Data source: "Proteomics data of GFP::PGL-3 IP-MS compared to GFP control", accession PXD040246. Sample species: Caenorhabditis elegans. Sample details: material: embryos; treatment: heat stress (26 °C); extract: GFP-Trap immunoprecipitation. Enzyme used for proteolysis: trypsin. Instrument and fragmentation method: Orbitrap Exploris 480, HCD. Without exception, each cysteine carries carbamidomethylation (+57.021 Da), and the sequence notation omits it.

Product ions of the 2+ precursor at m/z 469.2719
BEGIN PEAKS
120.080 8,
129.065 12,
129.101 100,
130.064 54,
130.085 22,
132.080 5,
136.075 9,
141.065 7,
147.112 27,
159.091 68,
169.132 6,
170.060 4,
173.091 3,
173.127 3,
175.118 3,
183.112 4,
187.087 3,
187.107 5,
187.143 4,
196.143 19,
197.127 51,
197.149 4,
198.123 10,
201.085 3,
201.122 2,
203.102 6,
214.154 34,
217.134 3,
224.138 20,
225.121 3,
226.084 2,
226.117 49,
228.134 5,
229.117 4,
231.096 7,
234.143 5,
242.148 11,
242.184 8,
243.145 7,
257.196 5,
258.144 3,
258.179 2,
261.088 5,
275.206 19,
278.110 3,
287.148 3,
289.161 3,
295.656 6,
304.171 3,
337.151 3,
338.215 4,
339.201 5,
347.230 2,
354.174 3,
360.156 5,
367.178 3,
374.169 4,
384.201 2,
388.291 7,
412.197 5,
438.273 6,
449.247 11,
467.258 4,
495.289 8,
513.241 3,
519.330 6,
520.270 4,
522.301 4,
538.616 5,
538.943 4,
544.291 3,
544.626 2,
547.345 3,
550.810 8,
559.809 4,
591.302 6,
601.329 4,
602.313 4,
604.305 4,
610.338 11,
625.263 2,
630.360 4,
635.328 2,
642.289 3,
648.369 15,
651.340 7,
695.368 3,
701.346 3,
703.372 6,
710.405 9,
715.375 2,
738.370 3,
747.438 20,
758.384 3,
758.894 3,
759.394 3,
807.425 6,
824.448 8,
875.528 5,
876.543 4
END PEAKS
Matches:
1. INYSLLSK 90%
Formula: C43H72N10O13
Mass error: +1.3 ppm
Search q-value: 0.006
Protein match: Suppressor of presenilin protein 4 (spr-4, O17582)
Residues the ladder does not order: S4-L5
Fragment annotation:
y1-H2O	129.101
y1-NH3	130.085
immonium Y	136.075
y1	147.112
b2	228.134
y2	234.143
y3	347.230
b3-NH3	374.169
y5	547.345
b5	591.302
y6	710.405
y7-NH3	807.425
y7	824.448